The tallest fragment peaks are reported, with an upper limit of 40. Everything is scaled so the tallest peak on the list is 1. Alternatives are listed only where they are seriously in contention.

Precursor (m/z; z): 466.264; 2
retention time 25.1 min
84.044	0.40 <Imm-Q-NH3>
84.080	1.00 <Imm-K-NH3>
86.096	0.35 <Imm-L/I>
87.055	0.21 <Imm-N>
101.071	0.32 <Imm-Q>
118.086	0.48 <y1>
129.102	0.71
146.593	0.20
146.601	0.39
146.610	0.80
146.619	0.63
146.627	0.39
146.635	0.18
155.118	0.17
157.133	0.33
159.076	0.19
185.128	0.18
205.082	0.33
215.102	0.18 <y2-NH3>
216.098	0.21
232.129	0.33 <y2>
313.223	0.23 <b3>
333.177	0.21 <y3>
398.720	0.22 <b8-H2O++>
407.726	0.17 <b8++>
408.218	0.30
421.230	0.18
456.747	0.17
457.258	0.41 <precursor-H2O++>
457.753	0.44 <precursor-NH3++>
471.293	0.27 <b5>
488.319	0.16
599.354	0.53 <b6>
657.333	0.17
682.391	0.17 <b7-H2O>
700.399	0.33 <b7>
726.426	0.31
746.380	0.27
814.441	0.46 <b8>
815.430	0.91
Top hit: KIASAQTNV
How sure: 0.99
Modifications: none | Species: Homo sapiens | Order not fixed by the main ion series: K1-A3, S4-A5

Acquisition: Source species: Homo sapiens. The sample: run type: fraction series; strain: SK-N-MC expressing HLA-A*02:01; material: cells; health: Ewing sarcoma; treatment: interferon gamma; dose: 100 IU/mL; time: 24 h; extract: HLA class I peptides (bb7.2 immunoprecipitation); fraction: 9. Digestion enzyme: none used. MS instrument: Orbitrap Fusion | fragmentation: HCD.